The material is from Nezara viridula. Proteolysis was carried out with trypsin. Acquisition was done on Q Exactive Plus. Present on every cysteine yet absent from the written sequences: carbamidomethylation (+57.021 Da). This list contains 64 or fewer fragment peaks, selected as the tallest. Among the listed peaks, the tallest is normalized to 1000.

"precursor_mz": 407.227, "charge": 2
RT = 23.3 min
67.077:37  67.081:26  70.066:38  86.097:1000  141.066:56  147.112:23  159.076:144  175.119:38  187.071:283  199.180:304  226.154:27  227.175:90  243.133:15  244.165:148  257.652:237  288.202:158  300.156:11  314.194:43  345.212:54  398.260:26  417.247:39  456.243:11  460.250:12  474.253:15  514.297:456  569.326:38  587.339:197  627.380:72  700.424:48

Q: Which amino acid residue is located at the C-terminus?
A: Arginine, i.e. R.

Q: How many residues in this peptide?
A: 7 residues long.

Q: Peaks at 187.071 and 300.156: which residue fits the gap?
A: Between the peaks lies a gap of 113.085, matching leucine or isoleucine (L/I), for which the residue mass is 113.084.

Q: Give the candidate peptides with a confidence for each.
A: GELPEIR
Posterior probability: 99%

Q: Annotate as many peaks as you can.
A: {"Imm-P": 70.066, "Imm-L/I": 86.097, "a_2": 159.076, "y_1": 175.119, "b_2": 187.071, "EL internal": 243.133, "y_4^2+": 257.652, "y_2": 288.202, "b_3": 300.156, "y_5^2+": 314.194, "y_3": 417.247, "y_4": 514.297, "y_5": 627.380}

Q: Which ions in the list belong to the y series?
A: y1, y2, y3, y4 and y5.

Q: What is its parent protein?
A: 60S acidic ribosomal protein P0 (NEZAVI_LOCUS7673, A0A9P0MH07), residues 93 to 99.

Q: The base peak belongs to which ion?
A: Peak m/z 86.097 -> Imm-L/I: the immonium ion of leucine or isoleucine.